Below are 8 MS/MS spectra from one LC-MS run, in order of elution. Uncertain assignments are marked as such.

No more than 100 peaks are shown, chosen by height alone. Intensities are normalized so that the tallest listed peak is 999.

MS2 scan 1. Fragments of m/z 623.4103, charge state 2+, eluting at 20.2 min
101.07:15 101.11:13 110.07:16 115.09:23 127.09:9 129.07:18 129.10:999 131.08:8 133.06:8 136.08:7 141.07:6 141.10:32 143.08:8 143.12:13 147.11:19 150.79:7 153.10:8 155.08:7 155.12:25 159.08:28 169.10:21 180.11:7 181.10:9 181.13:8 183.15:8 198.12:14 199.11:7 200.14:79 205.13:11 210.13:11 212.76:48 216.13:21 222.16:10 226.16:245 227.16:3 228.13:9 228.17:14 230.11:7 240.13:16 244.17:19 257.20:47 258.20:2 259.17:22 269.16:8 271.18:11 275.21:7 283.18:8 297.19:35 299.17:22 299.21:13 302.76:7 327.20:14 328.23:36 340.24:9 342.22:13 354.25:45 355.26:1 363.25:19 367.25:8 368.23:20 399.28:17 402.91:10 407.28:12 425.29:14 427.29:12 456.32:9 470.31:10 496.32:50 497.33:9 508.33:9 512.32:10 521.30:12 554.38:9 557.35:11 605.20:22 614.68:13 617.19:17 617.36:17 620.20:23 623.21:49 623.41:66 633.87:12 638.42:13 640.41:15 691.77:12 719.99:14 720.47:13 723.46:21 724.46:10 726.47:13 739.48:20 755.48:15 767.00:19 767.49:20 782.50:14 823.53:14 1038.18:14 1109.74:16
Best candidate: unknown
Neutral mass: 1244.806 Da

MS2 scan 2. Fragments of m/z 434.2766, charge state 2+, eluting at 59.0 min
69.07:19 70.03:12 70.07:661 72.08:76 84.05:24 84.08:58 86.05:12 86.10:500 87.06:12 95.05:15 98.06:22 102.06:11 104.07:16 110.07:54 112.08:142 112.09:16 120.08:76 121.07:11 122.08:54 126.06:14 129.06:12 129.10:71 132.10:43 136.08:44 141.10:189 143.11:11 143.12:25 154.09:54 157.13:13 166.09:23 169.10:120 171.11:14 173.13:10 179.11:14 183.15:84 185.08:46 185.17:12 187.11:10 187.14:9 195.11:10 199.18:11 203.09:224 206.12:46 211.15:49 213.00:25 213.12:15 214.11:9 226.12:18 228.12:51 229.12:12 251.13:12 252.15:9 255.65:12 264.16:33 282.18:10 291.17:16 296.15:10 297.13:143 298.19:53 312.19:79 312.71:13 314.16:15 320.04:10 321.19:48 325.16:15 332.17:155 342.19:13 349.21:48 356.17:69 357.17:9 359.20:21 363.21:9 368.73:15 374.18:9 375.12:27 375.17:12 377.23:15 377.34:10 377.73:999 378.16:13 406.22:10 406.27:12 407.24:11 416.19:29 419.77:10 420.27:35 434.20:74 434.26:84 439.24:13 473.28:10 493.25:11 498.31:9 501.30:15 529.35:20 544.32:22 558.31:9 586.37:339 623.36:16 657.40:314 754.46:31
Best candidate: unknown
Neutral mass: 866.539 Da

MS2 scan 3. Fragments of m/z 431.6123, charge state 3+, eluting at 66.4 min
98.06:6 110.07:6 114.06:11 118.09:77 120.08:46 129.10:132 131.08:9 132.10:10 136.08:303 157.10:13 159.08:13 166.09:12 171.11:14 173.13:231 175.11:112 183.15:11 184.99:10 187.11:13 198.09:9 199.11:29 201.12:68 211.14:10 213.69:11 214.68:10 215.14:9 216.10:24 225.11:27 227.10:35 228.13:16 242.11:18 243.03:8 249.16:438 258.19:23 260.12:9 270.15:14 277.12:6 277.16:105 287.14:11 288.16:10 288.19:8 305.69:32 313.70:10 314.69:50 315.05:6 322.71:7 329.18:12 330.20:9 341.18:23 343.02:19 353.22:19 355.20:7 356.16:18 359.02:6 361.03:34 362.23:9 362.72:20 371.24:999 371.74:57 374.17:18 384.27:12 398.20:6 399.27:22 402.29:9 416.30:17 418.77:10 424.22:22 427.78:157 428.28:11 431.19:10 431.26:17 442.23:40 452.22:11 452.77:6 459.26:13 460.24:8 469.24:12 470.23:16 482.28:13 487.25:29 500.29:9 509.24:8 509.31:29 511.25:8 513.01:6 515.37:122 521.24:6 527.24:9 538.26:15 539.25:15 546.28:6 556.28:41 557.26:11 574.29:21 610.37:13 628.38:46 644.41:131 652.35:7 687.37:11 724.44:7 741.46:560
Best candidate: no confident match
Neutral mass: 1291.815 Da

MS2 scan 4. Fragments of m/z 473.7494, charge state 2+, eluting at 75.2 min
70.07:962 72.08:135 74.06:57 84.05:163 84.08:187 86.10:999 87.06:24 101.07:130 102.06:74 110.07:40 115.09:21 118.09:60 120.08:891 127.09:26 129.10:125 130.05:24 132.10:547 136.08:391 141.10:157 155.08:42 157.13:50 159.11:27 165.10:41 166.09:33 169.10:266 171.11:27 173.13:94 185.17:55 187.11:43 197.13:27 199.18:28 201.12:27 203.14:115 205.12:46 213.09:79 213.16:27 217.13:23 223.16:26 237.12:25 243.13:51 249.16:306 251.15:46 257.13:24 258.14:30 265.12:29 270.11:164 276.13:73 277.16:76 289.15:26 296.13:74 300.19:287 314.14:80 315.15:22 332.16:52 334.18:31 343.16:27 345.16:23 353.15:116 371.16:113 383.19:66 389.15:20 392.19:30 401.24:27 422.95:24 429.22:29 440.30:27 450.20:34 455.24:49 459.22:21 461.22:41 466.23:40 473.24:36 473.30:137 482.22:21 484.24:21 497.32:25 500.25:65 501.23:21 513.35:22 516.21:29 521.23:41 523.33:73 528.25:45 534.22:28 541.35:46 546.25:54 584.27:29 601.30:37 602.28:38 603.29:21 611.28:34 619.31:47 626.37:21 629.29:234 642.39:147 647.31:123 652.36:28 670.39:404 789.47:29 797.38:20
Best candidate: YIGPDTPAL
Confidence: 0.55
Other candidates: YLGPDTPAL (0.35)
Mass alone cannot separate the I and L versions.
Neutral mass: 945.484 Da
Assignments (best match): 132.10 [y1], 203.14 [y2], 300.19 [y3], 401.24 [y4], 277.16 [b2], 334.18 [b3], 546.25 [b5], 647.31 [b6], 528.25 [b5-H2O], 629.29 [b6-H2O], 797.38 [b8-H2O], 249.16 [a2], 619.31 [a6], 127.09 [internal GP-CO], 141.10 [internal PA-CO], 155.08 [internal GP], 169.10 [internal PA], 171.11 [internal IG], 213.09 [internal PD], 270.11 [internal GPD], 296.13 [internal PDT-H2O], 314.14 [internal PDT], 371.16 [internal GPDT], 383.19 [internal IGPD], 482.22 [internal PDTPA], 70.07 [imm P], 74.06 [imm T], 86.10 [imm L/I], 136.08 [imm Y]

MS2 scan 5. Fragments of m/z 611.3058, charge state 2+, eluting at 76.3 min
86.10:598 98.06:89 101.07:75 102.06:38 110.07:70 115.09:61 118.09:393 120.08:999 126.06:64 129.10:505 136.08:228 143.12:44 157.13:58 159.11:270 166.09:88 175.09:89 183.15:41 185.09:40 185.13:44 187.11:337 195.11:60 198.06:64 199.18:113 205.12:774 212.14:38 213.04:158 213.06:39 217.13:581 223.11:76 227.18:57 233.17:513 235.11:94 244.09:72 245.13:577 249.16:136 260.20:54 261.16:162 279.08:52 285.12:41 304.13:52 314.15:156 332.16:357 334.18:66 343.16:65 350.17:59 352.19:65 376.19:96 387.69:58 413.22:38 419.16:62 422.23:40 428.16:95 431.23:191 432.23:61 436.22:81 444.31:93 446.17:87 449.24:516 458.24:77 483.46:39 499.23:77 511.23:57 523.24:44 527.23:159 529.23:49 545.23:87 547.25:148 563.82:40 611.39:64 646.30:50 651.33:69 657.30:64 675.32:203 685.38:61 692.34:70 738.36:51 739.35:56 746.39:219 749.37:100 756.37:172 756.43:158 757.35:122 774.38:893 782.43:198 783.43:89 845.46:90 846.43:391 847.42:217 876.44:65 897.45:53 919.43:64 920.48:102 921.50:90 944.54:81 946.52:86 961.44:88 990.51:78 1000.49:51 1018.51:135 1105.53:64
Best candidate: FLDPGGPMM[+15.9949]KL
Confidence: 0.30
Other candidates: FLDPGGPM[+15.9949]MKL (0.20)
The site of the modification is ambiguous.
Neutral mass: 1220.597 Da
Assignments (best match): 260.20 [y2], 692.34 [y6], 749.37 [y7], 846.43 [y8], 961.44 [y9], 261.16 [b2], 376.19 [b3], 675.32 [y6-NH3], 782.43 [y8-CH4SO], 897.45 [y9-CH4SO], 233.17 [a2], 86.10 [imm L/I], 120.08 [imm F], 783.43 [y8-CH4SO iso1]

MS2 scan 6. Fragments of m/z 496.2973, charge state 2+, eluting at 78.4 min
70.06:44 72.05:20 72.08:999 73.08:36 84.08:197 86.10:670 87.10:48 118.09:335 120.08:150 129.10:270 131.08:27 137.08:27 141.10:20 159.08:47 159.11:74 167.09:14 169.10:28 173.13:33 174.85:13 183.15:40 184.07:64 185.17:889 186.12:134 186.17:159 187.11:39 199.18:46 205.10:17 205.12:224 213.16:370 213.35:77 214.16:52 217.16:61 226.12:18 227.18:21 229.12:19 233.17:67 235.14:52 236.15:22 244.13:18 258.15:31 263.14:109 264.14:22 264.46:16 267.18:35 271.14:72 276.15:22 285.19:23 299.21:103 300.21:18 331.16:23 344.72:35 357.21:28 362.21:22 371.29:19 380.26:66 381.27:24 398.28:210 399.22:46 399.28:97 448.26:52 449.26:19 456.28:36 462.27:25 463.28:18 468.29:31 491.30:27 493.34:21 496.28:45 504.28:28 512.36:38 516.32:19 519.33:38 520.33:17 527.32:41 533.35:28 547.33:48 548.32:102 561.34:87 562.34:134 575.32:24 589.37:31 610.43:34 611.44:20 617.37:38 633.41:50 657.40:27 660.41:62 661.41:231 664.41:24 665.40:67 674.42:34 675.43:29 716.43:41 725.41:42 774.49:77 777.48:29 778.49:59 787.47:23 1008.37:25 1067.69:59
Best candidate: unidentified
Neutral mass: 990.580 Da

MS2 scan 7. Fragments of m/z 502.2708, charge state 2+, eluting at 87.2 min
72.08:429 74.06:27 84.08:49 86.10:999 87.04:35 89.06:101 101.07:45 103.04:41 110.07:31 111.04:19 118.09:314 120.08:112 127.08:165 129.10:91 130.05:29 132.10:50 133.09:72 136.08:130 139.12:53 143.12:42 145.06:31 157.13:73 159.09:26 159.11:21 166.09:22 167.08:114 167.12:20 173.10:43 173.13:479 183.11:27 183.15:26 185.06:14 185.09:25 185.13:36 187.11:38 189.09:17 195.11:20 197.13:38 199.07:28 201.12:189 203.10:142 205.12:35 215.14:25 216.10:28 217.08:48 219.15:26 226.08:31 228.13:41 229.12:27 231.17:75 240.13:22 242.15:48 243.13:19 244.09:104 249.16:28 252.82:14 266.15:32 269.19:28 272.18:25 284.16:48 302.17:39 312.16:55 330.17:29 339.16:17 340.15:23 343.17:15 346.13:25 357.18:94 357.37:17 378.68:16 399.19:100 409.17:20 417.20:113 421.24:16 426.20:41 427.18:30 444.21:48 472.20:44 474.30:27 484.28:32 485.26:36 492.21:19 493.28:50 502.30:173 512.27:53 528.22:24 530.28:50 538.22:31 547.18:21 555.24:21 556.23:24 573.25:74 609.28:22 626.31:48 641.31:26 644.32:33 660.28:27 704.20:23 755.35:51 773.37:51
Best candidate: SLTDINELV
Confidence: 0.95
Other candidates: none found
PTMs: none
Neutral mass: 1002.527 Da
Assignments: 118.09 [y1], 231.17 [y2], 201.12 [b2], 302.17 [b3], 417.20 [b4], 530.28 [b5], 644.32 [b6], 773.37 [b7], 183.11 [b2-H2O], 284.16 [b3-H2O], 399.19 [b4-H2O], 512.27 [b5-H2O], 626.31 [b6-H2O], 755.35 [b7-H2O], 173.13 [a2], 189.09 [internal TD-CO], 197.13 [internal LT-H2O], 199.07 [internal TD-H2O], 215.14 [internal LT], 216.10 [internal NE-CO], 217.08 [internal TD], 226.08 [internal NE-H2O], 228.13 [internal IN], 229.12 [internal DI], 243.13 [internal EL], 244.09 [internal NE], 312.16 [internal LTD-H2O], 330.17 [internal LTD], 357.18 [internal INE], 444.21 [internal TDIN], 472.20 [internal DINE], 72.08 [imm V], 74.06 [imm T], 86.10 [imm L/I]

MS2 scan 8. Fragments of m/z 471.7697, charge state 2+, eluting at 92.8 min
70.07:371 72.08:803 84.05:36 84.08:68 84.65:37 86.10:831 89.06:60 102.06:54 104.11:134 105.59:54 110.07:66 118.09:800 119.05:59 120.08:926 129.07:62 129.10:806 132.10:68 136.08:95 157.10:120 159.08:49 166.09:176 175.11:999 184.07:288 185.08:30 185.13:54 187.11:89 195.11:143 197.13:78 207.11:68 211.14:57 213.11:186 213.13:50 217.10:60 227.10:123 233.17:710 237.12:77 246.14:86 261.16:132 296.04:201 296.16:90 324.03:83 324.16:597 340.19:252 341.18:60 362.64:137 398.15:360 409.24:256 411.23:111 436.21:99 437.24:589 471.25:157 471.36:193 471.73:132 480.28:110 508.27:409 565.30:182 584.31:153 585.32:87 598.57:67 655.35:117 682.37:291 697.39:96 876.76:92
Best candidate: FLPPELAGV
Confidence: 0.95
Other candidates: none found
PTMs: none
Neutral mass: 941.525 Da
Assignments: 118.09 [y1], 175.11 [y2], 246.14 [y3], 585.32 [y6], 682.37 [y7], 261.16 [b2], 584.31 [b5], 697.39 [b6], 157.10 [y2-H2O], 233.17 [a2], 129.07 [internal AG], 185.13 [internal LA], 195.11 [internal PP], 211.14 [internal LP], 227.10 [internal PE], 324.16 [internal PPE], 340.19 [internal PEL], 411.23 [internal PELA], 437.24 [internal LPPE], 508.27 [internal PPELA], 565.30 [internal PPELAG], 70.07 [imm P], 72.08 [imm V], 84.05 [imm E-H2O], 86.10 [imm L/I], 102.06 [imm E], 120.08 [imm F]

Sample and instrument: The biological source of the sample is Homo sapiens. Conditions of this sample: extract: MHC class I immunoprecipitated peptides. No protease digestion was performed before the peptides were measured. Data were collected on orbitrap.